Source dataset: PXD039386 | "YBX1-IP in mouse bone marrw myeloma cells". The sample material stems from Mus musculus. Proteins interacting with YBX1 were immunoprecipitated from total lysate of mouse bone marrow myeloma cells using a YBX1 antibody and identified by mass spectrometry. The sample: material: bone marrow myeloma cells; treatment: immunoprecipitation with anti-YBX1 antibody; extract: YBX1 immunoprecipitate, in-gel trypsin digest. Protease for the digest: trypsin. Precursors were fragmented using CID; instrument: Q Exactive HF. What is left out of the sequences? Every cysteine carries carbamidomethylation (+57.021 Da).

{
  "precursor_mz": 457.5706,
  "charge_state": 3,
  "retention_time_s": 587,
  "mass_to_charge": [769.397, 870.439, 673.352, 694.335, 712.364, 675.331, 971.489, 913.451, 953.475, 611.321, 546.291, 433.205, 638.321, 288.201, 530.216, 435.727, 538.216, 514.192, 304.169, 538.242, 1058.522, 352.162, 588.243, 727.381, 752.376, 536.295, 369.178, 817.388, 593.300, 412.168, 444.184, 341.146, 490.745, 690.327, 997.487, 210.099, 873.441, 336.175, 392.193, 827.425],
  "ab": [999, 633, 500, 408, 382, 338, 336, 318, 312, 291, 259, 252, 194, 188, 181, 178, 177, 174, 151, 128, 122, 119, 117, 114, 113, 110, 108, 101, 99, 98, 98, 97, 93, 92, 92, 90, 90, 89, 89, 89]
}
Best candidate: VVNSTTGTGEHLR
Certainty: firm
Modified residues: none; Theoretical neutral mass: 1369.6950 Da; Backbone bonds with an ion: 7 of 12; From protein: Thrombospondin-2 (Thbs2, Q03350); Location: 1067-1079; Organism: Mus musculus; Observed mass: 1369.690 Da; Residues the ladder does not order: V1-N3, G9-H11, L12-R13
What each peak is: y2 (288.201); y8(2+) (435.727); y4-H2O (536.295); y5 (611.321); y6 (712.364); y7-NH3 (752.376); y7 (769.397); y8 (870.439); y9-H2O (953.475); y9 (971.489); y10 (1058.522)